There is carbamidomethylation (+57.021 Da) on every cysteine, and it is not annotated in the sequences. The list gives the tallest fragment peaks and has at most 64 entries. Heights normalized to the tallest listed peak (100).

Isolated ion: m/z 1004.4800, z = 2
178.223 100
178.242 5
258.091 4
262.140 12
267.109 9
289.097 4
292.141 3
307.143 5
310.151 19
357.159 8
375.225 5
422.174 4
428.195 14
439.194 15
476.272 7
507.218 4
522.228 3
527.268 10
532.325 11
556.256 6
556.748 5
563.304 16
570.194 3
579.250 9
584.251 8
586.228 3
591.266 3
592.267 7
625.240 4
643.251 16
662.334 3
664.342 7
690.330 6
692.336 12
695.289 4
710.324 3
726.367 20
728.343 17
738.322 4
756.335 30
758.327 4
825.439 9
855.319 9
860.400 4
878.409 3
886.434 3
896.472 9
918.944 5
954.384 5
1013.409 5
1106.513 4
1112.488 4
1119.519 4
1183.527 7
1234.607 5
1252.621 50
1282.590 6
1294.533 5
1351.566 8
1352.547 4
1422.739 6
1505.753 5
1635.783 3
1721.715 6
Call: TAHEM[Oxidation]GIPCVAVYSTIDK
Assignment confidence: secure
Could also be: nothing close
Mods: oxidation on M5; Precursor mass error: +0.6 ppm; Share of listed intensity explained: 61%; Neutral mass: 2006.945 Da; Order not shown by the fragments: T1-H3, P8-C9, D17-K18
Matched peaks: 258.091 [PC internal], 262.140 [y2], 267.109 [HE internal], 292.141 [b3-H2O], 310.151 [b3], 357.159 [PCV internal], 375.225 [y3], 428.195 [GIPC internal], 439.194 [b4], 476.272 [y4], 507.218 [b9^2+], 522.228 [b5-CH4SO], 527.268 [PCVAV internal], 556.748 [b10^2+], 563.304 [y5], 579.250 [b6-CH4SO], 586.228 [b5], 592.267 [b11^2+], 625.240 [b6-H2O], 643.251 [b6], 690.330 [PCVAVY internal], 692.336 [b7-CH4SO], 726.367 [y6], 728.343 [a7], 738.322 [b7-H2O], 756.335 [b7], 825.439 [y7], 896.472 [y8], 1013.409 [b9], 1112.488 [b10], 1119.519 [b11-CH4SO], 1183.527 [b11], 1234.607 [y11-H2O], 1252.621 [y11], 1282.590 [b12], 1422.739 [y13]
Looks chimeric with: QCPSGEGPGWVCCLDCK, 2+, precursor 1005.40. Ions: 289.097 [b2], 307.143 [y2], 422.174 [y3], 695.289 [y5], 855.319 [y6], 954.384 [y7], 1294.533 [y10], 1351.566 [y11], 1721.715 [y15]

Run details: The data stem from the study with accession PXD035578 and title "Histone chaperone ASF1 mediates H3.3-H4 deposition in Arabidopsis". Taxonomy: Arabidopsis thaliana. Recorded for this sample: strain: Col-0; method: IP-MS, 140 min gradient, Orbitrap. Proteins were subjected to digestion with trypsin. The data were collected using HCD fragmentation.